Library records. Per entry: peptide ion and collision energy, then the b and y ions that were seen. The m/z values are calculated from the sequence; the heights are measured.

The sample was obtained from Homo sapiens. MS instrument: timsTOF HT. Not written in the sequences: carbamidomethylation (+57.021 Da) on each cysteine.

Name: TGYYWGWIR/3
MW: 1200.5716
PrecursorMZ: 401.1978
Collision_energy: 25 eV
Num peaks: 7
288.203 48 y2
474.282 100 y3
485.203 13 b4
531.304 60 y4
717.383 34 y5
728.304 31 b6
880.446 20 y6

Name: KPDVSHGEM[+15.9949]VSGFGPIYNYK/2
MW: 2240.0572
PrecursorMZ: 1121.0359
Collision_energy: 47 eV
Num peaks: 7
527.282 49 b5
587.282 62 y4
664.341 52 b6
797.419 37 y6
854.441 55 y7
1096.509 100 b10
1145.563 31 y10

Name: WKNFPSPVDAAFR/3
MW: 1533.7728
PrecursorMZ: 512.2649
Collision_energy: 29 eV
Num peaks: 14
337.176 41 b5++
388.208 68 y7++
393.224 58 y3
429.224 27 b3
431.725 77 y8++
464.262 41 y4
576.293 40 b4
579.289 100 y5
673.346 23 b5
678.357 27 y6
760.378 43 b6
775.410 69 y7
862.442 20 y8
959.495 26 y9

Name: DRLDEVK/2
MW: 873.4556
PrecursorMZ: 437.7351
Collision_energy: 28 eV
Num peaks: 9
246.181 17 y2
272.135 8 b2
375.224 5 y3
385.219 8 b3
490.251 7 y4
500.246 45 b4
603.335 7 y5
629.289 100 b5
728.357 14 b6

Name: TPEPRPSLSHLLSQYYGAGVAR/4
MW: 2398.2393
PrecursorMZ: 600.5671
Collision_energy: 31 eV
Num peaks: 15
402.246 31 y4
473.283 69 y5
530.305 75 y6
551.786 64 b10++
608.328 51 b11++
649.349 98 y12++
664.870 44 b12++
693.368 49 y7
708.386 100 b13++
772.415 67 b14++
853.947 43 b15++
856.431 35 y8
965.505 54 b9
1102.564 53 b10
1184.606 30 y11